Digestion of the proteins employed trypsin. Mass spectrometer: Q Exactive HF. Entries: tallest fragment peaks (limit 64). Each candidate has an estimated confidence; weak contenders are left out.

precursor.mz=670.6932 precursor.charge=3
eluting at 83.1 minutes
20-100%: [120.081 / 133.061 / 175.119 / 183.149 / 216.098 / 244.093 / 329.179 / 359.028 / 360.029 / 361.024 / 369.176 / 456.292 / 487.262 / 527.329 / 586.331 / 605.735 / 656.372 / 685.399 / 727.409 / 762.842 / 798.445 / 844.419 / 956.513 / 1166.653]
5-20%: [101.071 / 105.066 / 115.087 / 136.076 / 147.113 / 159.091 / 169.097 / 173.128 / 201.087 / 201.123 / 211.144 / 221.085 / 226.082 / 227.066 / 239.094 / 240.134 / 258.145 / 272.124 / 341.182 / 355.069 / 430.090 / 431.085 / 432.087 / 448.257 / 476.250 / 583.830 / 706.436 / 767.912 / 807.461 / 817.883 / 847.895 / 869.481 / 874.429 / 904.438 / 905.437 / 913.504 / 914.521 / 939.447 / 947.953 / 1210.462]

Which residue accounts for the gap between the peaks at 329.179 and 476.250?
The spacing comes out at 147.071. That corresponds to phenylalanine (F), residue mass 147.068.

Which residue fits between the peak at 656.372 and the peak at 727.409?
Here the gap is 71.037, a match for alanine (A) with its residue mass of 71.037.

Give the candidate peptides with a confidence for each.
SQLFPAAEPLSAAAEAPLAR (secure)

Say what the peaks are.
101.071 is immonium Q, 120.081 is immonium F, 169.097 is int(PA), 173.128 is int(LS-CO), 175.119 is y1, 183.149 is int(PL-CO), 201.087 is int(AE), 201.123 is int(LS), 211.144 is int(PL), 216.098 is b2, 240.134 is int(PAA), 272.124 is int(AAE), 329.179 is b3, 369.176 is int(PAAE), 448.257 is a4, 456.292 is y4, 476.250 is b4, 527.329 is y5, 583.830 is y12²⁺, 656.372 is y6, 727.409 is y7, 767.912 is y16²⁺, 798.445 is y8, 844.419 is b8, 869.481 is y9, 956.513 is y10, 1166.653 is y12

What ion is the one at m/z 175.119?
m/z 175.119 corresponds to y1, i.e. the last residue (R), charge 1+.

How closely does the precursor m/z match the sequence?
Calc. m/z 670.6933, error -0.2 ppm.

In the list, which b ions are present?
b2, b3, b4 and b8.